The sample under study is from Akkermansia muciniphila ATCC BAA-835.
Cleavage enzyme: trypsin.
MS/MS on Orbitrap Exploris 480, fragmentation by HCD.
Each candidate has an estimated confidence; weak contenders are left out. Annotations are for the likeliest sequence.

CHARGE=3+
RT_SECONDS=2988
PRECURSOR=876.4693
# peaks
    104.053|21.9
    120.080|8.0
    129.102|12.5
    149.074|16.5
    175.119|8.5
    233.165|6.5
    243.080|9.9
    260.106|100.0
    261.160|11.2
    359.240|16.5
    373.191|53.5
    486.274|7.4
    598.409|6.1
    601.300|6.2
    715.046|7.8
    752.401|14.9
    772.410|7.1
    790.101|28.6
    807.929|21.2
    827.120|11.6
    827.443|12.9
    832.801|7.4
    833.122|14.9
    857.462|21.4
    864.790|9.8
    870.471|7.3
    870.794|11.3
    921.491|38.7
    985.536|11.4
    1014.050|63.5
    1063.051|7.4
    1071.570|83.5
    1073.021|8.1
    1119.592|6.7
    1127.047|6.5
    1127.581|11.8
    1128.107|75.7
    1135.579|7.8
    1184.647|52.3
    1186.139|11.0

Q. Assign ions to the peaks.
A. 104.053 (Imm-M), 175.119 (y1+), 243.080 (b2-NH3+), 260.106 (b2+), 359.240 (y3+), 373.191 (b3+), 486.274 (b4+), 601.300 (b5+), 752.401 (y20+++), 772.410 (y13++), 790.101 (y21+++), 807.929 (y14++), 857.462 (y15++), 870.471 (p-H2O+++), 870.794 (p-NH3+++), 921.491 (y16++), 985.536 (y17++), 1014.050 (y18++), 1063.051 (y19-NH3++), 1071.570 (y19++), 1119.592 (y20-NH3++), 1128.107 (y20++), 1184.647 (y21++)

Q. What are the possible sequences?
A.
  MQIIDGKQVASQVLEEVERDIAR 99%